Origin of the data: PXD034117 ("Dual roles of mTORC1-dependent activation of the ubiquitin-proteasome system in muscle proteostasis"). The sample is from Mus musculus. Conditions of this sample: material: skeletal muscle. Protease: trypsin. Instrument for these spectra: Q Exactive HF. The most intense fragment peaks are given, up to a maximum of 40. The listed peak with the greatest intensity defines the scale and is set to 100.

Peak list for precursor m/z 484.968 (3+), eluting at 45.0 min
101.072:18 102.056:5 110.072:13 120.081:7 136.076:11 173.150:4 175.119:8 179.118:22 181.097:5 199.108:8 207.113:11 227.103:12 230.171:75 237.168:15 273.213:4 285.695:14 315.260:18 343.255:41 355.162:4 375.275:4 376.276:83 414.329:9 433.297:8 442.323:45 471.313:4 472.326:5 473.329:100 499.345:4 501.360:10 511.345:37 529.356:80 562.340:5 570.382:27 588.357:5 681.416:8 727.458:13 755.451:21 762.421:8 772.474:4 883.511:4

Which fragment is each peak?
376.276 → y1
473.329 → y2
237.168 → y2(2+)
570.382 → y3
285.695 → y3(2+)
343.255 → b1
442.323 → b2
529.356 → b3
755.451 → b5
883.511 → b6
681.416 → y4-NH3
511.345 → b3-H2O
315.260 → a1
414.329 → a2
501.360 → a3
727.458 → a5
199.108 → PE-CO internal
227.103 → PE internal
355.162 → PEQ internal
101.072 → imm. Q
102.056 → imm. E
230.171 → cleaved tag

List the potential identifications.
1. [TMT6plex]-LVSPEQPPK[TMT6plex] [99%]

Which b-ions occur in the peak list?
b1, b2, b3, b5 and b6.

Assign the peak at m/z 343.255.
m/z: 343.255 | Ion: b1 | Description: the first residue (L), charge 1+

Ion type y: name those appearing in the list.
y1, y2 and y3.

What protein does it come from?
Band 4.1-like protein 2 (Epb41l2, O70318), residues 490 to 498.